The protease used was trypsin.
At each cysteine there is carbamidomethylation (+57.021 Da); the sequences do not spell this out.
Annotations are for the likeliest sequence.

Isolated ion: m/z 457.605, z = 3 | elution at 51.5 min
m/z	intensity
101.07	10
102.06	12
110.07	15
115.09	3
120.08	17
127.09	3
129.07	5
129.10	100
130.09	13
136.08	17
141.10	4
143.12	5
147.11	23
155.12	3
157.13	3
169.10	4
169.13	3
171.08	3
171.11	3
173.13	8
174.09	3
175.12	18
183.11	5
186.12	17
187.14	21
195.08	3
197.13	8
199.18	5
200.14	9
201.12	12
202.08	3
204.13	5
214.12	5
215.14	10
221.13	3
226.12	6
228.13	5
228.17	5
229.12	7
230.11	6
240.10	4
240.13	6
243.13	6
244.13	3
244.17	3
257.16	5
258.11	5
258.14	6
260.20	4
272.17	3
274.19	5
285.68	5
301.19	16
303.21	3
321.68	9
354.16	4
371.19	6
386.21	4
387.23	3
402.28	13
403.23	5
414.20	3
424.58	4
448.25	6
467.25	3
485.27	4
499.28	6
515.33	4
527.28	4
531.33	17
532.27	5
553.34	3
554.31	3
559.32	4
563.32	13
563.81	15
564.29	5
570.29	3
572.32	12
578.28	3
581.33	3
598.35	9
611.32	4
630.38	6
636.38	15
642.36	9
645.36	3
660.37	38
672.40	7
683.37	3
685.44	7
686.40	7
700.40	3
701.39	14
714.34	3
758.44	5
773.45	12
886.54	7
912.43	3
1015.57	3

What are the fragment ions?
147.11 y1 +K
303.21 y2 +R
402.28 y3 +V
531.33 y4 +E
660.37 y5 +E
773.45 y6 +L
387.23 y6^2
886.54 y7 +L
1015.57 y8 +E
572.32 y9^2 +Q
636.38 y10^2 +K
424.58 y10^3
228.17 b2 +VK
485.27 b4 +QE
598.35 b5 +L
129.10 y1-H2O
130.09 y1-NH3
257.16 y4-H2O^2
642.36 y5-H2O
321.68 y5-H2O^2
499.28 y8-H2O^2
563.32 y9-H2O^2
563.81 y9-NH3^2
467.25 b4-H2O
581.33 b5-NH3
371.19 int(QEL)
386.21 int(KQE)
101.07 immonium Q
102.06 immonium E

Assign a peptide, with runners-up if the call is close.
VKQELLEEVRK
Probability correct: 99%